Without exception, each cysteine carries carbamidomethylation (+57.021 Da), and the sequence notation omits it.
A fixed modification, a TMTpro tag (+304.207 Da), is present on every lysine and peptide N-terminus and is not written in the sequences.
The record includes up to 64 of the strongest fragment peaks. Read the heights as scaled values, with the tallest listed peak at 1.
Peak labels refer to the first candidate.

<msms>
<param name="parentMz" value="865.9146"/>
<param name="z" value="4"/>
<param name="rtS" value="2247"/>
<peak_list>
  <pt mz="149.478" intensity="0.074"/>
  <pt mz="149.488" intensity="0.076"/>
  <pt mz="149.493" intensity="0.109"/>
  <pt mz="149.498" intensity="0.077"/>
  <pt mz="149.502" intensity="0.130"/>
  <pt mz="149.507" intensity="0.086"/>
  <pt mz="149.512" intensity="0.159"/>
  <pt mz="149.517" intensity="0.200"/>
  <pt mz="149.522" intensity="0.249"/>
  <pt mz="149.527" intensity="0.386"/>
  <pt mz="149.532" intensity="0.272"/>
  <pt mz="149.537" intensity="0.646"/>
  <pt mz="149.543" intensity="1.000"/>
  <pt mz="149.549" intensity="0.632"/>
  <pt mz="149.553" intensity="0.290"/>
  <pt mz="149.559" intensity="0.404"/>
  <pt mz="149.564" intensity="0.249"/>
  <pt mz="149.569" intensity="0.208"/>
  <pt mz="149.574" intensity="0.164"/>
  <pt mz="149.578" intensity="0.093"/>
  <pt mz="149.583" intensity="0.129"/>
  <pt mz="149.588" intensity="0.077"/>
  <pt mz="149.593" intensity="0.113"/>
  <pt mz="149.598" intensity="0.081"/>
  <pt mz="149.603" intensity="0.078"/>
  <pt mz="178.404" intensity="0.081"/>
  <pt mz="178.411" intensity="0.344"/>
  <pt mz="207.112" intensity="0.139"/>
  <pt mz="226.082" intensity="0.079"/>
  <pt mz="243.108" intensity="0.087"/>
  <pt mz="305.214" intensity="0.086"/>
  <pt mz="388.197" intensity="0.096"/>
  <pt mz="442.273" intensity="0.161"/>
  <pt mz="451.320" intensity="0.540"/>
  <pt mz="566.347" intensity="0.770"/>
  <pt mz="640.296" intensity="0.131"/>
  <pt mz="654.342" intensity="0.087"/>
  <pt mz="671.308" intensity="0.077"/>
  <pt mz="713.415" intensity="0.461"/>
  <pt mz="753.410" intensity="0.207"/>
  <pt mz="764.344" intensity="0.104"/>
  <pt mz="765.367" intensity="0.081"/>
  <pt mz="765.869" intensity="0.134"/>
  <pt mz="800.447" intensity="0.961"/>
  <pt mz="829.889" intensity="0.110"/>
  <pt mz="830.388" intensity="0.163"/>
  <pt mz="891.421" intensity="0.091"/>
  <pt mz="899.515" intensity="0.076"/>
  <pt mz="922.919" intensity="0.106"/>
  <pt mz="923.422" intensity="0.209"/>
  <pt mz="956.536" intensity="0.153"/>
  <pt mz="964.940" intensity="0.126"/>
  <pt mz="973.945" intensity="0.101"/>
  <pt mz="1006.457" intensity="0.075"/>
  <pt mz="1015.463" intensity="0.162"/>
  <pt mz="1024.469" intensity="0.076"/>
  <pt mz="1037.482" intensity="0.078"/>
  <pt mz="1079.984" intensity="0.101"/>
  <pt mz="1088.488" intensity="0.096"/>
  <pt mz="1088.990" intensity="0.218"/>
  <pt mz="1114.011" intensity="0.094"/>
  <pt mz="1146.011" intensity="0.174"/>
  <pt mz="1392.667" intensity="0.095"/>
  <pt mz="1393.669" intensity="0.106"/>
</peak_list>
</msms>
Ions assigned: 305.214 intact tag; 388.197 b3++; 442.273 b1; 451.320 y1; 566.347 y2; 640.296 b7++; 713.415 y3; 765.367 b9++; 765.869 b9++ iso1; 800.447 y4; 829.889 b10++; 830.388 b10++ iso1; 899.515 y5; 922.919 b12++; 923.422 b12++ iso1; 956.536 y6; 964.940 b13-NH3++; 1015.463 b14-NH3++; 1037.482 b5; 1079.984 b15-NH3++; 1088.488 b15++; 1088.990 b15++ iso1; 1392.667 b8; 1393.669 b8 iso1
Possible identities:
1. HM[Oxidation]WFDNQIHEADTTENQSGVSFDK (highly likely)
2. HMW[Oxidation]FDNQIHEADTTENQSGVSFDK (less likely)
These differ only in where the modification sits.
Modified residues: oxidation on M2
Chemical formula: C138[13C]14H224N36[15N]4O50S
Error: +0.2 ppm
Bond coverage: 15 of 23
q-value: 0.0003
Protein's organism: Homo sapiens
Observed mass: 3459.629 Da
Specificity: one end was not made by the enzyme

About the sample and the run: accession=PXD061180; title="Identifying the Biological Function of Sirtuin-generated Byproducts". Source organism: Homo sapiens. Recorded for this sample: strain: HCT116; material: cell lysate; extract: soluble fraction after 48-58 °C heat gradient; multiplexed treatments: water control, O-acetyl-ADP-ribose, ADP-ribose, nicotinamide, NAD, AMP (1 mM each). Cleaved with trypsin. Fragmentation was carried out by HCD, with Orbitrap Fusion Lumos as the instrument.